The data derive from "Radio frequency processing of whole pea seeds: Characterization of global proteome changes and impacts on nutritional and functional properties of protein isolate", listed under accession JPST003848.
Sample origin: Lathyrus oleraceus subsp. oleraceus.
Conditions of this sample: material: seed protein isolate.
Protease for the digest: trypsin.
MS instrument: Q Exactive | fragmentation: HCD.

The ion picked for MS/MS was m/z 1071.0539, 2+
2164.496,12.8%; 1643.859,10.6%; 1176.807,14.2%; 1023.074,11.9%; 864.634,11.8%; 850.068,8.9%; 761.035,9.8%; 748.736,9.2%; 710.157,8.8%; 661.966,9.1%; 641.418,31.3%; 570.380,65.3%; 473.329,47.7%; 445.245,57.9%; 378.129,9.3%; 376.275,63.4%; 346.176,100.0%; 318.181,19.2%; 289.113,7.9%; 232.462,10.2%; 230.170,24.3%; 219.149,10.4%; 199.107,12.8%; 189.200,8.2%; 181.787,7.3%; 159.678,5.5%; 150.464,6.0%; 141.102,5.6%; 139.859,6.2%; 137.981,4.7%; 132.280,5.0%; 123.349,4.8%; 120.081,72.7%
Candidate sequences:
  (ac)-GVFVFDDEYVSTVAPPK(tmt), 90%
Modified residues: acetylation on the N-terminus and a TMT 6/10/11-plex tag on K17
Chemical formula: C98[13C]4H150N19[15N]O30
Precursor mass error: +0.1 ppm
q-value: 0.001
Observed mass: 2140.093 Da
Assignments:
2164.496,12.8% (?); 1643.859,10.6% (?); 1176.807,14.2% (?); 1023.074,11.9% (?); 864.634,11.8% (?); 850.068,8.9% (?); 761.035,9.8% (?); 748.736,9.2% (?); 710.157,8.8% (?); 661.966,9.1% (?); 641.418,31.3% (y4); 570.380,65.3% (y3); 473.329,47.7% (y2); 445.245,57.9% (b4); 378.129,9.3% (internal FDD); 376.275,63.4% (y1); 346.176,100.0% (b3); 318.181,19.2% (a3); 289.113,7.9% (?); 232.462,10.2% (?); 230.170,24.3% (cleaved tag); 219.149,10.4% (?); 199.107,12.8% (b2); 189.200,8.2% (?); 181.787,7.3% (?); 159.678,5.5% (?); 150.464,6.0% (?); 141.102,5.6% (?); 139.859,6.2% (?); 137.981,4.7% (?); 132.280,5.0% (?); 123.349,4.8% (?); 120.081,72.7% (immonium F)